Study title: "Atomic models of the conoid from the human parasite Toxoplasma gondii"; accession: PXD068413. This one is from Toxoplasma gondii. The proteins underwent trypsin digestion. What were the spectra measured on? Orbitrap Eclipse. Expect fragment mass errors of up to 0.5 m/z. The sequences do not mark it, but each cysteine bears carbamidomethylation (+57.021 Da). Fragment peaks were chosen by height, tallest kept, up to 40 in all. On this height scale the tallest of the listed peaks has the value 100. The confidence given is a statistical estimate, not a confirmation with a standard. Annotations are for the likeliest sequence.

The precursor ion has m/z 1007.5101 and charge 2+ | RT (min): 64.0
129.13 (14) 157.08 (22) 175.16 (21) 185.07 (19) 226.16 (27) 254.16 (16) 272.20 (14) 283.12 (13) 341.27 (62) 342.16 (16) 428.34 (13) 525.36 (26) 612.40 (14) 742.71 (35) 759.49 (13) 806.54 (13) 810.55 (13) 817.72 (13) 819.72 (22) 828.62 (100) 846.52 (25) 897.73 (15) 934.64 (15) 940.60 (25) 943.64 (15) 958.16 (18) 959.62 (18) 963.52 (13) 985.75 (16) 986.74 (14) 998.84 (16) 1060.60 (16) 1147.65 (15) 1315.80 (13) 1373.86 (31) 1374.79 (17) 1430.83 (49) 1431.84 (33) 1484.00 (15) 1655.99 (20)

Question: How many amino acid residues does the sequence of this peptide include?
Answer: Its length is 20 residues.

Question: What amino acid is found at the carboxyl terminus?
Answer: K, lysine.

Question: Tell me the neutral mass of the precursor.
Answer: The value is 2013.006 Da, the product of (m/z − 1.00728) and 2.

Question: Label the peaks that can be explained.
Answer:
mz,ion
129.13,y1-H2O
157.08,a2
185.07,b2
226.16,y2-H2O
254.16,b3-H2O
272.20,b3
341.27,y3
428.34,y4
525.36,y5
612.40,y6
759.49,y7
819.72,y16-H2O 2+
828.62,y16 2+
846.52,y8
959.62,y9
998.84,prec-H2O 2+
1060.60,y10
1147.65,y11
1373.86,y13
1374.79,y13 iso1
1430.83,y14
1431.84,y14 iso1
1655.99,y16

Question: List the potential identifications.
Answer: ALSSPQGPESTLSFSPSPPK, 99%